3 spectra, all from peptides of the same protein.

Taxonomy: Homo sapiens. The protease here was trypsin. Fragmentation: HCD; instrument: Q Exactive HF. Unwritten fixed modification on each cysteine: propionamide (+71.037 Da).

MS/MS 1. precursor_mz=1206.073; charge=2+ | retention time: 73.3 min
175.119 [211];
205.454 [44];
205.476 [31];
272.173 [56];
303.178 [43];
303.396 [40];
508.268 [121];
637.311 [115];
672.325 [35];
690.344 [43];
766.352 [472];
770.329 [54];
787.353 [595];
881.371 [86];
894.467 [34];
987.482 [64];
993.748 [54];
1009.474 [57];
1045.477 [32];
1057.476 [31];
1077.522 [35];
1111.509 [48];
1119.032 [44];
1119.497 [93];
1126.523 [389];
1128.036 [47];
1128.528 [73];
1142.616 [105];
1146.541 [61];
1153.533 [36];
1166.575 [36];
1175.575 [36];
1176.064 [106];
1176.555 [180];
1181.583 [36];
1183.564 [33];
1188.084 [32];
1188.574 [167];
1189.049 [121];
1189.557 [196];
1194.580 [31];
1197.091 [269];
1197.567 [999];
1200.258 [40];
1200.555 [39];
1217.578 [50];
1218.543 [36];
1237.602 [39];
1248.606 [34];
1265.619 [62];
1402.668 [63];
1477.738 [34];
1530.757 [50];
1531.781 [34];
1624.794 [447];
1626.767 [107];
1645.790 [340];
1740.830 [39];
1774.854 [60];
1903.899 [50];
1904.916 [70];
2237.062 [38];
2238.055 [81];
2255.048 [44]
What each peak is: 175.119 y1 +R | 508.268 y3 +WF | 637.311 y4 +E | 766.352 y5 +E | 881.371 y6 +D | 1009.474 y7 +K | 1146.541 y8 +H | 1217.578 y9 +A | 1477.738 y11 +FL | 1624.794 y12 +F | 2255.048 y17 | 1128.036 y17 2+ | 672.325 b5 | 787.353 b6 +D | 1194.580 b9 +FFL | 1265.619 b10 +A | 1402.668 b11 +H | 1530.757 b12 +K | 1645.790 b13 +D | 1774.854 b14 +E | 1903.899 b15 +E | 1045.477 b16 2+ +W | 2237.062 b17 +F | 1119.032 b17 2+ | 1128.528 y8-H2O | 1200.555 y9-NH3 | 1119.497 y17-NH3 2+ | 770.329 b6-NH3 | 1176.555 b9-H2O | 1248.606 b10-NH3 | 1166.575 a9 | 1197.567 precursor-NH3 2+ | 1904.916 b15 13C | 2238.055 b17 13C
ID: RQQMQDFFLAHKDEEWFR
ID confidence: confident, 99%

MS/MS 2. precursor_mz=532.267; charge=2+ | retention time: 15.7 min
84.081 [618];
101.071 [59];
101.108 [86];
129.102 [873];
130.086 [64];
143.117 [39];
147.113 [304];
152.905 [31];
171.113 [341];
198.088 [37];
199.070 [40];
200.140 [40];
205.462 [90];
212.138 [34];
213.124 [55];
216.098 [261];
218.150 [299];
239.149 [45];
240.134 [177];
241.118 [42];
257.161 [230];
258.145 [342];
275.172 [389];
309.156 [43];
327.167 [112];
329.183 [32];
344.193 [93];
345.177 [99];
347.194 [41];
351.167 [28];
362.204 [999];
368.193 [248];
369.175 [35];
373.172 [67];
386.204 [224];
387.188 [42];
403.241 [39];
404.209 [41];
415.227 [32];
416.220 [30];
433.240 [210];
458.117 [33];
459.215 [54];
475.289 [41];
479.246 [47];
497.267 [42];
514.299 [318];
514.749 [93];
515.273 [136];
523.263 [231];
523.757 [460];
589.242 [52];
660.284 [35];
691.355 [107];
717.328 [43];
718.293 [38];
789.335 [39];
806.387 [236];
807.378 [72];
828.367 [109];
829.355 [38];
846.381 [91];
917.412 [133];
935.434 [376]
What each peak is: 147.113 y1 +K | 218.150 y2 +A | 347.194 y3 +E | 475.289 y4 +K | 691.355 y6 +SE | 806.387 y7 +D | 935.434 y8 +E | 258.145 b2 +KE | 373.172 b3 +D | 589.242 b5 +SE | 717.328 b6 +K | 846.381 b7 +E | 917.412 b8 +A | 459.215 b8 2+ | 129.102 y1-H2O | 130.086 y1-NH3 | 200.140 y2-H2O | 329.183 y3-H2O | 240.134 b2-H2O | 241.118 b2-NH3 | 828.367 b7-H2O | 829.355 b7-NH3 | 101.108 a1 | 345.177 a3 | 523.263 precursor-H2O 2+ | 523.757 precursor-NH3 2+ | 369.175 internal EKE-H2O | 387.188 internal EKE | 84.081 K-NH3 immonium
ID: KEDSEKEAK
ID confidence: confident, 99%

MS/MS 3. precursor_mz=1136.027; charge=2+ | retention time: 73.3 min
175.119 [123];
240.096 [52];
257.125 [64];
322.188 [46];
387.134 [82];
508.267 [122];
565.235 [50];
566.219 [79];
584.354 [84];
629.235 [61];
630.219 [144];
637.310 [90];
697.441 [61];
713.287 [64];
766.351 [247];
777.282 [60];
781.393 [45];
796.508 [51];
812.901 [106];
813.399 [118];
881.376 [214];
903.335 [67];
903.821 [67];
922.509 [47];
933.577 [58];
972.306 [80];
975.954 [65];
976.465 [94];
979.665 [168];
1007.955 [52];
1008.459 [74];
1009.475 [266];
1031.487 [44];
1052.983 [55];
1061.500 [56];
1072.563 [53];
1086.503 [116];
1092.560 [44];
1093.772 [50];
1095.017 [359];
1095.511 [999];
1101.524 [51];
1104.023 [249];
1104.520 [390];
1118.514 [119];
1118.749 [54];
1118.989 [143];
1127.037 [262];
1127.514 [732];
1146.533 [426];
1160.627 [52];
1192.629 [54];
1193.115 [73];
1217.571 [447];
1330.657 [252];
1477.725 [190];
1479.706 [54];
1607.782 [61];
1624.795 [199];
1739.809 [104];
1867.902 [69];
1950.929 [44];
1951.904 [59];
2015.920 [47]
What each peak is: 175.119 y1 +R | 322.188 y2 +F | 508.267 y3 +W | 637.310 y4 +E | 766.351 y5 +E | 881.376 y6 +D | 1009.475 y7 +K | 1146.533 y8 +H | 1217.571 y9 +A | 1330.657 y10 +L | 1477.725 y11 +F | 1624.795 y12 +F | 812.901 y12 2+ | 1739.809 y13 +D | 1007.955 y15 2+ +M(+15.99)Q | 257.125 b2 +QQ | 975.954 y15-CH4SO 2+ | 240.096 b2-NH3 | 387.134 b3-NH3 | 629.235 b5-H2O | 630.219 b5-NH3 | 777.282 b6-NH3 | 1061.500 b9-CH4SO | 1104.023 precursor-CH4SO 2+ | 1127.514 precursor-NH3 2+ | 813.399 y12 2+ 13C | 1008.459 y15 2+ 13C | 1104.520 precursor-CH4SO 2+ 13C
ID: QQM(+15.99)QDFFLAHKDEEWFR
ID confidence: confident, 99%

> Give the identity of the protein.
Serrate RNA effector molecule homolog (SRRT, Q9BXP5).

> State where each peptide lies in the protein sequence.
RQQMQDFFLAHKDEEWFR (181-198), QQMQDFFLAHKDEEWFR (182-198), KEDSEKEAK (338-346).

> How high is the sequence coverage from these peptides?
Sequence coverage is 3% (27 of 876 residues).